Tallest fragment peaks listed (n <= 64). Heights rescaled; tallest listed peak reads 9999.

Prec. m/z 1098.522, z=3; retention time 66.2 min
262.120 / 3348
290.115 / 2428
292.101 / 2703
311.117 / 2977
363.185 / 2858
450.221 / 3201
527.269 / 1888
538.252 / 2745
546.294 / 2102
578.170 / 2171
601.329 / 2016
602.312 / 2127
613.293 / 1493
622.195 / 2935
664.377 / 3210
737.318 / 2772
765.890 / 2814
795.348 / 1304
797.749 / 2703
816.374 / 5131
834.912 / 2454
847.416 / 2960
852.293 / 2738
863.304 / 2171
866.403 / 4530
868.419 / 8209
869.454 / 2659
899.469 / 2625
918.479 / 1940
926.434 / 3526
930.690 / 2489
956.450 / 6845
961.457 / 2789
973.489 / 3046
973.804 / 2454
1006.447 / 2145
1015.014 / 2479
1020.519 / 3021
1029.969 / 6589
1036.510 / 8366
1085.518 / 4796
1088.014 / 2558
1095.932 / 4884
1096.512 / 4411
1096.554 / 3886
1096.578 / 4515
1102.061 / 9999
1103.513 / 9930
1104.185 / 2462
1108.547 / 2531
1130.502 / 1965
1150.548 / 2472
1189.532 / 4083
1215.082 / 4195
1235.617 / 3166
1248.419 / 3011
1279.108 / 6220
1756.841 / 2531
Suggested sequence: QQANDAQLSTM[Oxidation]VAEQVEQAQAGLESLSSSEK, 0.60; something else, 0.40
Explained peaks:
- y3, 363.185
- y4, 450.221
- y8, 866.403
- b9, 956.450
- y10, 1036.510
- y12, 1235.617

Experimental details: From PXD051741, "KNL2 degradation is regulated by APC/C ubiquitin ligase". Organism(s): Arabidopsis thaliana. The digest was prepared with trypsin. The spectra were recorded on maXis.